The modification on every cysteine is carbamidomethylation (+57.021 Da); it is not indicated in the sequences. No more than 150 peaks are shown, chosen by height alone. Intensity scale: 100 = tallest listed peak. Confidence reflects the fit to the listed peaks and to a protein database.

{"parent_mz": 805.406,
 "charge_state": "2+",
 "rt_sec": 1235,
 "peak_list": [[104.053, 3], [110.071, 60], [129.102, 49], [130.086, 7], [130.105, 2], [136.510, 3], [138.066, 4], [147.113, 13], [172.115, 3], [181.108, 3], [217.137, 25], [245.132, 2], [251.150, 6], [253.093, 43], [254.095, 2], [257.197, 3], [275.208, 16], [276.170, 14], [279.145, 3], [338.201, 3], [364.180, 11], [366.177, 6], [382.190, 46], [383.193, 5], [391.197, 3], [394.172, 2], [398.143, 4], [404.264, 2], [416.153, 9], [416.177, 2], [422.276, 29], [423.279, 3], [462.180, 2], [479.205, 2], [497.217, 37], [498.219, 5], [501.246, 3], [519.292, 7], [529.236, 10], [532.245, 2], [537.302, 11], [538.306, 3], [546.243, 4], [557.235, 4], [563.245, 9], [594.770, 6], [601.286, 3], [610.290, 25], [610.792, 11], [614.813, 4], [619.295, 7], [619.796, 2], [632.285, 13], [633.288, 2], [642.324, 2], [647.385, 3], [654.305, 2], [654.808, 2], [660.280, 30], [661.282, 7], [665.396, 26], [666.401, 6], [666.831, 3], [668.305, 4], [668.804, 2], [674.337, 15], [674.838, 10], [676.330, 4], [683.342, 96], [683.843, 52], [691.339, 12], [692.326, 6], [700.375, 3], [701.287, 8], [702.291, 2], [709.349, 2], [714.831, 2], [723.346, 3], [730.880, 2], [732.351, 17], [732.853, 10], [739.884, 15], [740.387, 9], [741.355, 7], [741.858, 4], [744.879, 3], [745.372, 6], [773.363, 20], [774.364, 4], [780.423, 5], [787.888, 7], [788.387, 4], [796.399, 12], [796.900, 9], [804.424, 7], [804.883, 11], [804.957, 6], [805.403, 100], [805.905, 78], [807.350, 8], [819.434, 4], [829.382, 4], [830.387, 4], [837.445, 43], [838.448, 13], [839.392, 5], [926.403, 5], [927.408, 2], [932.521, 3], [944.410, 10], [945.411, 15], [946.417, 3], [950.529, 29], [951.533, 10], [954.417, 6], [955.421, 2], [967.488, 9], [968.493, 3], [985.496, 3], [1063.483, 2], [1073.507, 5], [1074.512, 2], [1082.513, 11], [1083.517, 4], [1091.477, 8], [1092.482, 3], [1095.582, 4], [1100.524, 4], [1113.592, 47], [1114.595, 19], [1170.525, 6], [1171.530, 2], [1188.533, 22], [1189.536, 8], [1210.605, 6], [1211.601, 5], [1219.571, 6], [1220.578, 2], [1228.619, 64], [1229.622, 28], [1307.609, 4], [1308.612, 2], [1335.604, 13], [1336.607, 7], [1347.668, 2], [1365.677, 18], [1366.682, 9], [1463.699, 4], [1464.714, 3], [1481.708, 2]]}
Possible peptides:
  MLHDYIGDKDFKK (99%)
Modified residues: none | Elemental formula: C73H112N18O21S | Monoisotopic mass: 1608.7970 Da | Share of listed intensity explained: 83% | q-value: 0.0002 | Observed mass: 1608.797 Da
Interpreted peaks: {"147.113": "y1", "275.208": "y2", "422.276": "y3", "537.302": "y4", "665.396": "y5", "780.423": "y6", "837.445": "y7", "950.529": "y8", "1113.592": "y9", "1228.619": "y10", "614.813": "y10^2", "1365.677": "y11", "683.342": "y11^2", "739.884": "y12^2", "245.132": "b2", "382.190": "b3", "497.217": "b4", "660.280": "b5", "773.363": "b6", "830.387": "b7", "945.411": "b8", "1073.507": "b9", "1188.533": "b10", "594.770": "b10^2", "1335.604": "b11", "668.305": "b11^2", "1463.699": "b12", "732.351": "b12^2", "129.102": "y1-H2O", "130.086": "y1-NH3", "257.197": "y2-H2O", "404.264": "y3-H2O", "519.292": "y4-H2O", "647.385": "y5-H2O", "819.434": "y7-H2O", "932.521": "y8-H2O", "1095.582": "y9-H2O", "1210.605": "y10-H2O", "1347.668": "y11-H2O", "674.337": "y11-H2O^2", "730.880": "y12-H2O^2", "364.180": "b3-H2O", "479.205": "b4-H2O", "1170.525": "b10-H2O", "723.346": "b12-H2O^2", "217.137": "a2", "632.285": "a5", "745.372": "a6", "1307.609": "a11", "796.399": "parent-H2O^2", "805.403": "parent^2", "251.150": "int. LH", "253.093": "int. HD", "276.170": "int. FK", "366.177": "int. LHD", "391.197": "int. KDF", "416.153": "int. HDY", "416.177": "int. GDKD", "529.236": "int. LHDY", "104.053": "Imm-M", "110.071": "Imm-H", "130.105": "y1-H2O 13C", "254.095": "int. HD 13C", "383.193": "b3 13C", "423.279": "y3 13C", "498.219": "b4 13C", "538.306": "y4 13C", "633.288": "a5 13C", "661.282": "b5 13C", "666.401": "y5 13C", "668.804": "b11^2 13C", "674.838": "y11-H2O^2 13C", "683.843": "y11^2 13C", "732.853": "b12^2 13C", "740.387": "y12^2 13C", "774.364": "b6 13C", "796.900": "parent-H2O^2 13C", "805.905": "parent^2 13C", "838.448": "y7 13C", "946.417": "b8 13C", "951.533": "y8 13C", "1074.512": "b9 13C", "1114.595": "y9 13C", "1171.530": "b10-H2O 13C", "1189.536": "b10 13C", "1211.601": "y10-H2O 13C", "1229.622": "y10 13C", "1308.612": "a11 13C", "1336.607": "b11 13C", "1366.682": "y11 13C", "1464.714": "b12 13C"}

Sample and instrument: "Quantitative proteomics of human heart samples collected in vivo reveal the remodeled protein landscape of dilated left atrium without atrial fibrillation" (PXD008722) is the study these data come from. Sample origin: Homo sapiens. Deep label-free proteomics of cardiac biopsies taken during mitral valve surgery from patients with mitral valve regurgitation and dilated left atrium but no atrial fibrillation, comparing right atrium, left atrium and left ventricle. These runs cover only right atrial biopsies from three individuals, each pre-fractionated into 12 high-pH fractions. Sample details: material: right atrium biopsy; clinical group: mitral valve regurgitation; fraction: 7. Digestion enzyme: trypsin. The mass spectrometer used was Q Exactive, with HCD as the fragmentation method.